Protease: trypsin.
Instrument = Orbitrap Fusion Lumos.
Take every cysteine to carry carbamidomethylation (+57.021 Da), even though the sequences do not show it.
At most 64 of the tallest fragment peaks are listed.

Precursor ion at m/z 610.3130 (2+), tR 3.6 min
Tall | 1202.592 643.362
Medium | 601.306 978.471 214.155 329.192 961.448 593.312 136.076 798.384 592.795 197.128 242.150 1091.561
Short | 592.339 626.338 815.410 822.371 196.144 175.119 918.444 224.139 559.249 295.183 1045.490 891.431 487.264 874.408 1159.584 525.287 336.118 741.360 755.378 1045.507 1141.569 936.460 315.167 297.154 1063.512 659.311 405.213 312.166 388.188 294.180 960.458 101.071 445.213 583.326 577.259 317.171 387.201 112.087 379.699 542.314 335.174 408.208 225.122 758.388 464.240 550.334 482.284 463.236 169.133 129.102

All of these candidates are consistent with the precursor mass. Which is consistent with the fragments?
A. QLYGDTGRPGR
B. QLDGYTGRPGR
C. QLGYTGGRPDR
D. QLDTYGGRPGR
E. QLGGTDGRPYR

Answer: A

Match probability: 99%
Annotated peaks: 101.071 a1, 112.087 imm. R-NH3, 136.076 imm. Y, 175.119 y1, 214.155 a2, 224.139 b2-H2O, 225.122 b2-NH3, 242.150 b2, 312.166 y3-NH3, 329.192 y3, 336.118 internal YGD, 379.699 y7 2+, 387.201 b3-H2O, 388.188 b3-NH3, 405.213 b3, 408.208 y8 2+, 525.287 y5-NH3, 542.314 y5, 559.249 b5-H2O, 577.259 b5, 601.306 parent-H2O 2+, 626.338 y6-NH3, 643.362 y6, 741.360 y7-NH3, 758.388 y7, 798.384 y8-NH3, 815.410 y8, 874.408 b8-NH3, 891.431 b8, 960.458 y9-H2O, 961.448 y9-NH3, 978.471 y9, 1045.507 b10, 1091.561 y10